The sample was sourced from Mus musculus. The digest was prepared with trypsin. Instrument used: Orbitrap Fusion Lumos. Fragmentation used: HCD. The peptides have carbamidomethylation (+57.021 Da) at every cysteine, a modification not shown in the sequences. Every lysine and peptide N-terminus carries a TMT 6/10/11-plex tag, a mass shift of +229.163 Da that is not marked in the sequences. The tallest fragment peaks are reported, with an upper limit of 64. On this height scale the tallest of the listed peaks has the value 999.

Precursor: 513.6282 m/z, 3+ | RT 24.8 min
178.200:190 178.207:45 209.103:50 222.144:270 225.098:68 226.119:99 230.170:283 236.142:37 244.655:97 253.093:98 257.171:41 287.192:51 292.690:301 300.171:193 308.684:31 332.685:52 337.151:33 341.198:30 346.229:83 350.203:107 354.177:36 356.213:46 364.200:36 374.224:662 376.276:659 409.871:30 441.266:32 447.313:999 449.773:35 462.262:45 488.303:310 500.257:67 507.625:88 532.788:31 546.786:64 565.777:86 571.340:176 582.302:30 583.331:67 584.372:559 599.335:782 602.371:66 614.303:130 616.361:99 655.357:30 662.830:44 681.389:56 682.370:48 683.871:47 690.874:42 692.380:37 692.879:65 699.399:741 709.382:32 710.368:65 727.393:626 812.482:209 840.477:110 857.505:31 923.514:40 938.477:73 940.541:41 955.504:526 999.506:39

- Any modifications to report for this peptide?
  No reportable modification.

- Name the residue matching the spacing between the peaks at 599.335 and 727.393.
  Gap: 128.058 | Match: glutamine (Q) | Residue mass: 128.059

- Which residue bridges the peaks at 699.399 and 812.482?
  Gap 113.083: leucine or isoleucine (L/I), residue mass 113.084.

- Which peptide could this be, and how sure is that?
  GSPQQIDHAK
Est. probability: 0.99

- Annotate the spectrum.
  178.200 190 unknown
178.207 45 unknown
209.103 50 int. HA
222.144 270 unknown
225.098 68 int. DH-CO
226.119 99 int. PQ
230.170 283 tag ion
236.142 37 unknown
244.655 97 unknown
253.093 98 int. DH
257.171 41 unknown
287.192 51 b1
292.690 301 y3++
300.171 193 unknown
308.684 31 unknown
332.685 52 unknown
337.151 33 unknown
341.198 30 y4-H2O++
346.229 83 a2
350.203 107 y4++
354.177 36 int. PQQ
356.213 46 b2-H2O
364.200 36 unknown
374.224 662 b2
376.276 659 y1
409.871 30 unknown
441.266 32 unknown
447.313 999 y2
449.773 35 unknown
462.262 45 y6-NH3++
488.303 310 unknown
500.257 67 unknown
507.625 88 prec-H2O+++
532.788 31 unknown
546.786 64 b8++
565.777 86 unknown
571.340 176 a4
582.302 30 b9++
583.331 67 y8++
584.372 559 y3
599.335 782 b4
602.371 66 unknown
614.303 130 unknown
616.361 99 unknown
655.357 30 unknown
662.830 44 unknown
681.389 56 y4-H2O
682.370 48 y4-NH3
683.871 47 unknown
690.874 42 unknown
692.380 37 unknown
692.879 65 unknown
699.399 741 y4
709.382 32 b5-H2O
710.368 65 b5-NH3
727.393 626 b5
812.482 209 y5
840.477 110 b6
857.505 31 unknown
923.514 40 y6-NH3
938.477 73 b7-NH3
940.541 41 y6
955.504 526 b7
999.506 39 unknown

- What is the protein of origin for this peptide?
  Far upstream element-binding protein 2 (Khsrp, Q3U0V1), residues 480 to 489.

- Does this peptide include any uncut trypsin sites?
  The peptide contains none.

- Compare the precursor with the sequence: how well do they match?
  The deviation from the calculated m/z of 513.6279 is +0.6 ppm.

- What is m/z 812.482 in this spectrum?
  The ion y5 accounts for m/z 812.482: the last 5 residues (IDHAK), charge 1+.